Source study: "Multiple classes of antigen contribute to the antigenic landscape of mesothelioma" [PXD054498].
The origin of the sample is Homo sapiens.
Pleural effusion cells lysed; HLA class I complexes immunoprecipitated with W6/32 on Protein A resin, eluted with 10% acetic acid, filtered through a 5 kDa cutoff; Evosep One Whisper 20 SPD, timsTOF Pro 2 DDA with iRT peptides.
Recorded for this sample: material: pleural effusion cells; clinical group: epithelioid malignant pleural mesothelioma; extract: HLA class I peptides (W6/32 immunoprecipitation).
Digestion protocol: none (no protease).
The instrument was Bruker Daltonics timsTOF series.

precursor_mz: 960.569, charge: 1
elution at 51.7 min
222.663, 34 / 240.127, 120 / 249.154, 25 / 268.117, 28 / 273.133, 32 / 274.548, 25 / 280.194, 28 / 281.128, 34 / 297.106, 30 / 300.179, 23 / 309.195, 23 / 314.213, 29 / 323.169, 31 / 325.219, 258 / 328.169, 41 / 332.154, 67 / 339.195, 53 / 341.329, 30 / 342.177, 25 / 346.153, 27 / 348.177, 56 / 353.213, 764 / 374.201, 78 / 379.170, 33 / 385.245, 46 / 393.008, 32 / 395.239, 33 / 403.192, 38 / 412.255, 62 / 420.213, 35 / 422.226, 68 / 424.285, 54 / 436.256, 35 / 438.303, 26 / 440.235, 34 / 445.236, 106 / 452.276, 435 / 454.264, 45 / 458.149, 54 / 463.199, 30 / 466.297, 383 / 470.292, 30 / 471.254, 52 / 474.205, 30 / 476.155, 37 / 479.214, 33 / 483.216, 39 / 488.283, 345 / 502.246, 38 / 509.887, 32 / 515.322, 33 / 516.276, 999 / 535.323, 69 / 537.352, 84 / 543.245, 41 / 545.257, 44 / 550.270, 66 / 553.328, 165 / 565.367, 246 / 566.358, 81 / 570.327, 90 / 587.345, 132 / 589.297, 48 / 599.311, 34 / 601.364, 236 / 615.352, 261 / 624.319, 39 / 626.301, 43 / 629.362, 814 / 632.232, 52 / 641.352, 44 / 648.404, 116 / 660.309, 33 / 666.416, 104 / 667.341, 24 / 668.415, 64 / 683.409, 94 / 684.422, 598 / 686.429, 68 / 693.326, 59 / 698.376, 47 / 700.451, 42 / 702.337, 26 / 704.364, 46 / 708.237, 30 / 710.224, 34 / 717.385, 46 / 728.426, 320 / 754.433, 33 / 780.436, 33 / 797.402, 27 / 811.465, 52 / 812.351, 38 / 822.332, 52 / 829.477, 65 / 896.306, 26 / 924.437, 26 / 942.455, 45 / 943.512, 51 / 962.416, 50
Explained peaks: 684.422 (y7) | 374.201 (b3 +LYP) | 445.236 (b4 +A) | 516.276 (b5 +A) | 629.362 (b6 +I) | 728.426 (b7 +V) | 829.477 (b8 +T) | 666.416 (y7-H2O) | 811.465 (b8-H2O) | 249.154 (a2) | 488.283 (a5) | 601.364 (a6) | 943.512 (precursor-NH3) | 240.127 (internal PAA) | 332.154 (internal YPA) | 353.213 (internal PAAI) | 385.245 (internal AIVT) | 403.192 (internal YPAA) | 452.276 (internal PAAIV) | 553.328 (internal PAAIVT)
Putative IDs:
* LYPAAIVTI	very strong, 99%
Modified residues: none
Formula: C47H77N9O12
Calculated mass: 959.5692 Da
Explained intensity: 55%
Source protein: Rab3 GTPase-activating protein non-catalytic subunit (RAB3GAP2, Q9H2M9)
Taxon: Homo sapiens